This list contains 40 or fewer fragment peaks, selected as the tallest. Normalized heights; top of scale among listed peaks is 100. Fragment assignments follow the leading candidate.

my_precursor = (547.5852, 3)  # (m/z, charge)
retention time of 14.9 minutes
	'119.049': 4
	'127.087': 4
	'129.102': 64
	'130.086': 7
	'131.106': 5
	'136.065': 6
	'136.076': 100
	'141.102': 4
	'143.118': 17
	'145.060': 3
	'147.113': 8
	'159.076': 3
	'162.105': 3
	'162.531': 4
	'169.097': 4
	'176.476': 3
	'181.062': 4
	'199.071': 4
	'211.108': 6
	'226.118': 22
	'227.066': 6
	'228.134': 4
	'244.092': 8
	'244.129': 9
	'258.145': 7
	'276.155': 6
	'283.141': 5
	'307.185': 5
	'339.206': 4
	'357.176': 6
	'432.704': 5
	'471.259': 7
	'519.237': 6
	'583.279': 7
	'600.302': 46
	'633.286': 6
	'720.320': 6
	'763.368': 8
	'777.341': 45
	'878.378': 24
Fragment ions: y1 +K 147.113; y2 +E 276.155; y4 +NE 519.237; y5 +N 633.286; y6 +S 720.320; y7 +G 777.341; y8 +T 878.378; b2 +DK 244.129; b4 +IN 471.259; b5 +E 600.302; b6 +Y 763.368; b7(2+) +T 432.704; y1-H2O 129.102; y1-NH3 130.086; y2-H2O 258.145; b2-H2O 226.118; b3-H2O 339.206; b5-NH3 583.279; int. GS 145.060; int. TG 159.076; int. IN 228.134; int. NE 244.092; int. INE 357.176; Y immonium 136.076
Candidate peptides:
1. DKINEYTGSNNEEK - 0.99
Formula: C67H105N19O29 | Mass error: +0.7 ppm | Explained intensity: 83% | Cleavages seen: 10 of 13 | Measured neutral mass: 1639.734 Da | Residues whose order the peaks leave open: D1-K2, I3-N4, N11-E12

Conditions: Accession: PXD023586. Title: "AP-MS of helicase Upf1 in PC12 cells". Upf1 or IgG immunoprecipitation, on-bead then in-solution trypsin digestion, 18O/16O labelling (Upf1 heavy, IgG light), mixing, SCX StageTip; nanoLC C18 60-min gradient, Q Exactive positive mode, Top-12 DDA. Recorded for this sample: organism: Rattus norvegicus; strain: PC12; material: cells; treatment: none (naive); extract: immunoprecipitate, on-bead tryptic digest; mixed pair: Upf1 IP (heavy 18O) and IgG control IP (light 16O). Peptides were generated by digestion with trypsin. Acquired on Q Exactive with HCD.